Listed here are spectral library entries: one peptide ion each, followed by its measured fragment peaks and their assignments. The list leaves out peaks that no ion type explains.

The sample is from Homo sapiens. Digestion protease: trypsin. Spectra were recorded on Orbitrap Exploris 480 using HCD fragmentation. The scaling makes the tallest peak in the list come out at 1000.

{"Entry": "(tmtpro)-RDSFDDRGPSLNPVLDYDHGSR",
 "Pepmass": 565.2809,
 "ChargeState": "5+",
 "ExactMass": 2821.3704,
 "data": [[110.071, 481, "imm(H)"], [120.081, 77, "imm(F)"], [136.076, 391, "imm(Y)"], [175.119, 171, "y1"], [228.619, 190, "y4++"], [305.215, 382, "whole tag"], [319.173, 182, "y3"], [456.231, 338, "y4"], [463.238, 99, "b5++"], [479.906, 177, "b10+++"], [517.601, 147, "b11+++"], [555.615, 1000, "b12+++"], [571.259, 94, "y5"], [587.967, 108, "b13+++"], [710.842, 79, "b10-NH3++"], [734.320, 70, "y6"], [832.919, 222, "b12++"], [849.350, 139, "y7"], [962.431, 142, "y8"]]}
How sure: 99%

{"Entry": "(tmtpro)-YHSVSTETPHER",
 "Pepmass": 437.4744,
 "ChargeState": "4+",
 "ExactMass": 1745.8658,
 "data": [[110.071, 1000, "imm(H)"], [112.087, 48, "imm(R-NH3)"], [136.076, 50, "imm(Y)"], [158.092, 32, "y1-NH3"], [159.113, 262, "internal-SV-CO"], [161.092, 36, "internal-ST-CO"], [171.077, 57, "internal-ST-H2O"], [175.119, 319, "y1"], [187.108, 71, "internal-SV"], [189.087, 31, "internal-ST"], [221.114, 83, "y3++"], [225.098, 29, "internal-HS"], [235.119, 110, "internal-PH"], [267.109, 37, "internal-HE"], [269.640, 129, "y4++"], [303.172, 198, "b2++"], [304.162, 117, "y2"], [305.215, 158, "whole tag"], [337.683, 173, "b3-H2O++"], [346.688, 215, "b3++"], [387.217, 84, "b4-H2O++"], [396.222, 51, "b4++"], [424.194, 56, "y3-NH3"], [430.733, 91, "b5-H2O++"], [439.738, 47, "b5++"], [440.283, 141, "a1"], [441.221, 219, "y3"], [468.278, 434, "b1"], [521.246, 45, "y4-NH3"], [538.274, 394, "y4"], [605.337, 62, "b2"], [639.321, 90, "y5"], [692.368, 35, "b3"], [768.364, 54, "y6"], [956.445, 81, "y8"]]}
How sure: 99%

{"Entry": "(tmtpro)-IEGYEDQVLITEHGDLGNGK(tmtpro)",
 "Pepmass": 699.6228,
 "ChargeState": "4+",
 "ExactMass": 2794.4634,
 "data": [[110.071, 224, "imm(H)"], [136.076, 435, "imm(Y)"], [199.180, 109, "internal-LI-CO"], [227.066, 80, "internal-ED-H2O"], [227.175, 34, "internal-LI"], [244.093, 100, "internal-DQ"], [245.077, 37, "internal-ED"], [305.214, 158, "whole tag"], [310.115, 39, "internal-HGD"], [368.156, 33, "internal-TEH"], [390.303, 52, "a1"], [418.298, 162, "b1"], [451.320, 1000, "y1"], [508.341, 122, "y2"], [547.341, 151, "b2"], [551.302, 84, "y8++"], [604.362, 348, "b3"], [622.385, 42, "y3"], [662.383, 37, "y4-NH3"], [666.345, 44, "y10++"], [679.407, 101, "y4"], [722.889, 54, "y11++"], [739.431, 83, "a4"], [767.426, 270, "b4"], [779.431, 56, "y12++"], [792.489, 52, "y5"], [896.469, 134, "b5"], [964.538, 99, "y7"], [1011.495, 92, "b6"], [1139.554, 73, "b7"]]}
How sure: 99%

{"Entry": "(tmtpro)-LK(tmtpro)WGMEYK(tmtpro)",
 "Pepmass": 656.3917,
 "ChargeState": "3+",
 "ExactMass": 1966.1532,
 "data": [[136.076, 392, "imm(Y)"], [159.092, 119, "imm(W)"], [305.214, 962, "whole tag"], [390.303, 328, "a1"], [418.298, 708, "b1"], [425.804, 155, "b2++"], [451.320, 1000, "y1"], [547.354, 188, "b4++"], [614.383, 594, "y2"], [677.397, 152, "b6++"], [743.425, 194, "y3"], [874.466, 136, "y4"], [931.489, 443, "y5"], [1117.567, 392, "y6"]]}
How sure: 99%

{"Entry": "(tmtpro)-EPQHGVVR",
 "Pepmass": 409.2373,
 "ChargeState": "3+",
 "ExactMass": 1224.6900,
 "data": [[110.071, 1000, "imm(H)"], [112.087, 60, "imm(R-NH3)"], [158.092, 93, "y1-NH3"], [175.119, 387, "y1"], [195.088, 87, "internal-HG"], [226.119, 63, "internal-PQ"], [257.161, 94, "y2-NH3"], [274.187, 59, "y2"], [284.172, 171, "y5++"], [294.156, 73, "internal-HGV"], [305.215, 170, "whole tag"], [339.687, 40, "y6-NH3++"], [373.256, 53, "y3"], [393.225, 31, "internal-HGVV"], [406.263, 121, "a1"], [413.252, 32, "y4-NH3"], [430.277, 544, "y4"], [434.257, 766, "b1"], [531.311, 65, "b2"], [550.310, 42, "y5-NH3"], [567.336, 321, "y5"], [631.375, 73, "a3"], [659.369, 140, "b3"], [678.369, 99, "y6-NH3"], [695.395, 50, "y6"], [775.422, 41, "y7-NH3"], [792.448, 163, "y7"]]}
How sure: 99%